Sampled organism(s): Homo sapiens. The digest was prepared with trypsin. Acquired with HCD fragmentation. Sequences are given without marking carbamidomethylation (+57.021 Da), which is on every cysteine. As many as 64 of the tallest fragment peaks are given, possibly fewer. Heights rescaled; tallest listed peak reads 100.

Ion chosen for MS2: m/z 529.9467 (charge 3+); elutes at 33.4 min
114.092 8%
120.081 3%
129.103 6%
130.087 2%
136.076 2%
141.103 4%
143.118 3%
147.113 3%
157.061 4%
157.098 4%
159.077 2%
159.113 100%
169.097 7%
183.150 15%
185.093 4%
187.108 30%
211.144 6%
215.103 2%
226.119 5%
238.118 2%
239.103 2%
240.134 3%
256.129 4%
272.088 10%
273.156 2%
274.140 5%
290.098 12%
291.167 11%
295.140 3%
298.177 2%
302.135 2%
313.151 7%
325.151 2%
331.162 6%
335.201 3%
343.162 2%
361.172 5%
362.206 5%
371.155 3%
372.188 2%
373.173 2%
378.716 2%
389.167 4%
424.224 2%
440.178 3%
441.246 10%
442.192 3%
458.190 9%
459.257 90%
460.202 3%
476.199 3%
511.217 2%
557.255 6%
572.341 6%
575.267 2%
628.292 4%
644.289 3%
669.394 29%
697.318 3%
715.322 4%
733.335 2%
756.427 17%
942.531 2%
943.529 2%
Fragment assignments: 147.113 y1, 291.167 y3, 362.206 y4, 459.257 y5, 572.341 y6, 669.394 y7, 335.201 y7^2, 756.427 y8, 378.716 y8^2, 942.531 y10, 187.108 b2, 274.140 b3, 361.172 b4, 476.199 b5, 575.267 b6, 733.335 b8, 129.103 y1-H2O, 130.087 y1-NH3, 273.156 y3-H2O, 441.246 y5-H2O, 169.097 b2-H2O, 256.129 b3-H2O, 343.162 b4-H2O, 458.190 b5-H2O, 557.255 b6-H2O, 628.292 b7-H2O, 715.322 b8-H2O, 159.113 a2, 157.098 int SP-CO, 159.077 int AS, 183.150 int PI-CO, 185.093 int SP, 211.144 int PI, 215.103 int N(+0.98)V, 226.119 int PAG, 272.088 int SSN(+0.98)-H2O, 290.098 int SSN(+0.98), 298.177 int SPI, 302.135 int SN(+0.98)V, 313.151 int PAGS, 373.173 int SN(+0.98)VA, 389.167 int VSSN(+0.98), 943.529 y10 13C
Interpretation: SVSSN(+0.98)VASVSPIPAGSK, probability 99%
Mods: deamidation on N5
Formula: C67H114N18O26
Error: +2.0 ppm
Bond coverage: 14 of 16
Measured neutral mass: 1586.818 Da
Residues whose order the peaks leave open: S1-V2, G15-S16